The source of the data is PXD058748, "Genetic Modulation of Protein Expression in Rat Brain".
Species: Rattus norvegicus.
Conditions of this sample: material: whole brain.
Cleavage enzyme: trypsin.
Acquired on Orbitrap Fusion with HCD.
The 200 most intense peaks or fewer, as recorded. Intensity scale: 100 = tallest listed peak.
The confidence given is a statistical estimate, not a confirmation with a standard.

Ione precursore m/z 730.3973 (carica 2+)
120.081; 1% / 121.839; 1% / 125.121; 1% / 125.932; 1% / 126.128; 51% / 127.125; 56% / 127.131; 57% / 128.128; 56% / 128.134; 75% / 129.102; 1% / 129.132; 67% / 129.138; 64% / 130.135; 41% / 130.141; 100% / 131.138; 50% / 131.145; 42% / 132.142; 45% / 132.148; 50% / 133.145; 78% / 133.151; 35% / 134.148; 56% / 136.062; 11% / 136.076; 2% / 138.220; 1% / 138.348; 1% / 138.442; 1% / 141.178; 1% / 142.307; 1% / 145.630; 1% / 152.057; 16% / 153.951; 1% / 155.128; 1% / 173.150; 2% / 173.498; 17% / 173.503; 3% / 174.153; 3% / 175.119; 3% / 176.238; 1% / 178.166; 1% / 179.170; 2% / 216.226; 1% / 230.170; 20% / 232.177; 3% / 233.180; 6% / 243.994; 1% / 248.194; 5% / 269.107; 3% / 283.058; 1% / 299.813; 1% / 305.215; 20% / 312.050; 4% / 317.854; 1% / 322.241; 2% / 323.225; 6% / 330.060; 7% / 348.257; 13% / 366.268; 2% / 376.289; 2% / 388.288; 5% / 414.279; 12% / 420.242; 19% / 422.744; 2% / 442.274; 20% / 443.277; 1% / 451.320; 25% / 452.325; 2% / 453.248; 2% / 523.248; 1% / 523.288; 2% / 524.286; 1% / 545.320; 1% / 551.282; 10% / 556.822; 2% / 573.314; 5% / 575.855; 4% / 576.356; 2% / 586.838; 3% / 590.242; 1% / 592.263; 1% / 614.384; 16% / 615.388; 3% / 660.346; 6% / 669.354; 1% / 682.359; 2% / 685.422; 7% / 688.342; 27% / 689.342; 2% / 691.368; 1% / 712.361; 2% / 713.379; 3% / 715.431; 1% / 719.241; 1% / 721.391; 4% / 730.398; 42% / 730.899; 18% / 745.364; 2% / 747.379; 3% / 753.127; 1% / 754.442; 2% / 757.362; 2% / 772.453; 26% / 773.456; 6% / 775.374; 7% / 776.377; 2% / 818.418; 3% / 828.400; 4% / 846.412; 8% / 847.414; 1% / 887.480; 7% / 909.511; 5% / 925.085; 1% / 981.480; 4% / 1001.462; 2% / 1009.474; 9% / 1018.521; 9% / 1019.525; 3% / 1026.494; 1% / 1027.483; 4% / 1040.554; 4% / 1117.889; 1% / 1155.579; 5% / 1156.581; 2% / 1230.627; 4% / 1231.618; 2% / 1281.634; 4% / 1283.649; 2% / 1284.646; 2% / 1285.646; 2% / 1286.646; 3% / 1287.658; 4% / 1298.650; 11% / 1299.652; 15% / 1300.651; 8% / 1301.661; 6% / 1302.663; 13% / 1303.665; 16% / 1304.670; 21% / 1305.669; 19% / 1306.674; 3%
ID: [+304.2071]-DMHSAYK[+304.2071]
Confidence: confident, 99%
Mods: a TMTpro tag on the N-terminus and a TMTpro tag on K7
Matched intensity: 75%
Source protein: U1 small nuclear ribonucleoprotein 70 kDa (Snrnp70, F7FIU1)
Organism: Rattus norvegicus
Measured neutral mass: 1458.780 Da
Stretches of unproven order: none
Peaks accounted for: 130.141 reporter, 133.145 reporter, 128.134 reporter, 129.132 reporter, 129.138 reporter, 127.131 reporter, 127.125 reporter, 134.148 reporter, 128.128 reporter, 126.128 reporter, 131.138 reporter, 132.148 reporter, 132.142 reporter, 730.398 precursor²⁺, 131.145 reporter, 130.135 reporter, 133.151 reporter, 688.342 b3, 772.453 y4, 451.320 y1, 305.215 cleaved tag, 420.242 b1, 730.899 precursor²⁺ M+1, 614.384 y2, 551.282 b2, 1009.474 b6, 846.412 b5, 775.374 b4, 685.422 y3, 773.456 y4 M+1, 660.346 a3, 909.511 y5, 1040.554 y6, 721.391 precursor-H2O²⁺, 981.480 a6, 828.400 b5-H2O, 747.379 a4, 818.418 a5, 615.388 y2 M+1, 776.377 b4 M+1, 689.342 b3 M+1, 452.325 y1 M+1, 136.076 immonium Y, 757.362 b4-H2O, 523.288 a2, 754.442 y4-H2O, 847.414 b5 M+1